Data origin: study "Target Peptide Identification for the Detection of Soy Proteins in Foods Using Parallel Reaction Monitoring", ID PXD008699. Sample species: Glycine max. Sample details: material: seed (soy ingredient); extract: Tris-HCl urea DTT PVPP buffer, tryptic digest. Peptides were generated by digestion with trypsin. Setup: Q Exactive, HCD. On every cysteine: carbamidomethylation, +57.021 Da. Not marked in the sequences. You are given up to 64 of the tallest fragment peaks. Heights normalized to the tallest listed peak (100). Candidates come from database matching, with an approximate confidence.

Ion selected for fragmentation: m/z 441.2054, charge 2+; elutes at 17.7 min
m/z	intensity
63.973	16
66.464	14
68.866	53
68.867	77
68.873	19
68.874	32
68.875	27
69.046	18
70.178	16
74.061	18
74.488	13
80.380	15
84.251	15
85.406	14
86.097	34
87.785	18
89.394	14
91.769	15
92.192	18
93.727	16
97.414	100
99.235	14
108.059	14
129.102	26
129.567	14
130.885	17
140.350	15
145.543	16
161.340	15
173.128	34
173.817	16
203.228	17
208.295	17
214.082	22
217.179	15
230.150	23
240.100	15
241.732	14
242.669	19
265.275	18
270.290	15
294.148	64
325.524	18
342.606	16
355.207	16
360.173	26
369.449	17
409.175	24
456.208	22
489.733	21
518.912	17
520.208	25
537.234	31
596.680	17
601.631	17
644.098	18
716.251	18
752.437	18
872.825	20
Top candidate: GSSLQDM[Oxidation]K (more likely than not)
Labelled peaks:
y2 294.148
immonium L/I 86.097
y4 537.234
y1-H2O 129.102
y6-H2O++ 360.173
y4-NH3 520.208
y3 409.175
y2-CH4SO 230.150
b3-H2O 214.082
b5-NH3 456.208